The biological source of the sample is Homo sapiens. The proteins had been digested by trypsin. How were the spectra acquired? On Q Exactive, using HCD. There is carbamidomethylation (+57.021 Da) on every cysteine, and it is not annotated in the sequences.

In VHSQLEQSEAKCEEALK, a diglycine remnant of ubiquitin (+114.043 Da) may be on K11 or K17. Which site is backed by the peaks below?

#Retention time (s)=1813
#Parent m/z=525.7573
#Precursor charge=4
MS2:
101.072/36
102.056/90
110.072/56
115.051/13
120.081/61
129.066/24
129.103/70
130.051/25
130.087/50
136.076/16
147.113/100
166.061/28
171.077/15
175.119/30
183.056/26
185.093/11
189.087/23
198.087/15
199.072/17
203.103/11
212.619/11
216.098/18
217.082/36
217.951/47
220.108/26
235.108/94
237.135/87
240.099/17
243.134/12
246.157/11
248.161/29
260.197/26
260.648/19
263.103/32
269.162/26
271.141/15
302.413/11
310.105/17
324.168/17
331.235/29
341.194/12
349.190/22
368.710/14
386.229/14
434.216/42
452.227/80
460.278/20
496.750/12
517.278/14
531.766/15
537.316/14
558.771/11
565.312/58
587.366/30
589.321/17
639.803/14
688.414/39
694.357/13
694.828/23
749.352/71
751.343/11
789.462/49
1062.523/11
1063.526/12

The site that agrees with y_1 at 147.113, y_3 at 331.235 and y_6 at 749.352 is K11 and not K17. The position is K11, as in VHSQLEQSEAK(+114.04)CEEALK.

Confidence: confident, 99%
Peak identities:
- y_1, 147.113
- imm(E), 102.056
- b_2, 237.135
- b_4, 452.227
- y_6, 749.352
- y_1-H2O, 129.103
- b_5, 565.312
- imm(H), 110.072
- y_1-NH3, 130.087
- b_4-H2O, 434.216
- imm(Q), 101.072
- y_3, 331.235
- y_2, 260.197
- y_11-H2O 2+, 694.828
- y_4, 460.278
- b_3, 324.168
- y_5, 589.321
- y_8 2+, 531.766
- a_5, 537.316
- y_10 2+, 639.803
- b_6, 694.357
- y_8 isotope, 1063.526
- y_8, 1062.523